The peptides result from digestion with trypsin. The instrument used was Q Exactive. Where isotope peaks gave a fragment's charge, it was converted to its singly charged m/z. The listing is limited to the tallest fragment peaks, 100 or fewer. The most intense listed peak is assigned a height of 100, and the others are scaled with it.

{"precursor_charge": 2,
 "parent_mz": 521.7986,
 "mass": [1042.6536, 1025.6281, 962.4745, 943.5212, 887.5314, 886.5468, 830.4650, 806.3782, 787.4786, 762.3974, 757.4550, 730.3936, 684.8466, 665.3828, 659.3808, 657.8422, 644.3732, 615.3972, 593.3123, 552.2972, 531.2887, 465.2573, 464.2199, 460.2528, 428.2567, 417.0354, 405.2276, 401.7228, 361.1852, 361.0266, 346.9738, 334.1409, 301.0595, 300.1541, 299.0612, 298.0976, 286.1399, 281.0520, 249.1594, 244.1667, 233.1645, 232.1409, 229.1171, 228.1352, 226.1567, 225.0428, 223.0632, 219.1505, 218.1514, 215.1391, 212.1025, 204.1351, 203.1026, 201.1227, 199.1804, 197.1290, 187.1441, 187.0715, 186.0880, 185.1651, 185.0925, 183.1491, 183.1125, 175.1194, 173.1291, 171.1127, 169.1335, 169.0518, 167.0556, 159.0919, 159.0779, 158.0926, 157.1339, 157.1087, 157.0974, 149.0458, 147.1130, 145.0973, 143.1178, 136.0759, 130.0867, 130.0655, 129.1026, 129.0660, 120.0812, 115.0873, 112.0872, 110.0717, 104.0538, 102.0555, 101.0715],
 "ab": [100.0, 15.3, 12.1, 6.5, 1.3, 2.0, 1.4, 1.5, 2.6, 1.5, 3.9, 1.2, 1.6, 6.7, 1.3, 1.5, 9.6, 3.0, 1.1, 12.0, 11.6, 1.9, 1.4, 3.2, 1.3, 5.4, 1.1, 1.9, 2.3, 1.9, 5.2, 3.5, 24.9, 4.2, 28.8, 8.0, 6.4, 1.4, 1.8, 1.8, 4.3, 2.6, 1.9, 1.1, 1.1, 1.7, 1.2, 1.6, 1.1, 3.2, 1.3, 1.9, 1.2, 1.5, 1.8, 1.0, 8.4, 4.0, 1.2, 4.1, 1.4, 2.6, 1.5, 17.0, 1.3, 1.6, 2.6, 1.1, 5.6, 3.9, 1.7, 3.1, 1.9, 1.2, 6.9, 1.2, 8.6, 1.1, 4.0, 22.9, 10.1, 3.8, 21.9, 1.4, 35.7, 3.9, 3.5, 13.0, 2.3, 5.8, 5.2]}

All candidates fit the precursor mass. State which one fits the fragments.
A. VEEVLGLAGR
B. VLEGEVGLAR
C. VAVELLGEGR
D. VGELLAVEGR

The answer is VGELLAVEGR, option D.

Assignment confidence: 99%
Annotated peaks:
  129.1026 a2
  175.1194 y1
  531.2887 y5
  644.3732 y6
  157.0974 b2
  943.5212 y9
  286.1399 b3
  102.0555 imm(E)
  757.4550 y7
  112.0872 imm(R-NH3)
  460.2528 y4
  158.0926 y1-NH3
  232.1409 y2
  361.1852 y3
  157.1087 y1-H2O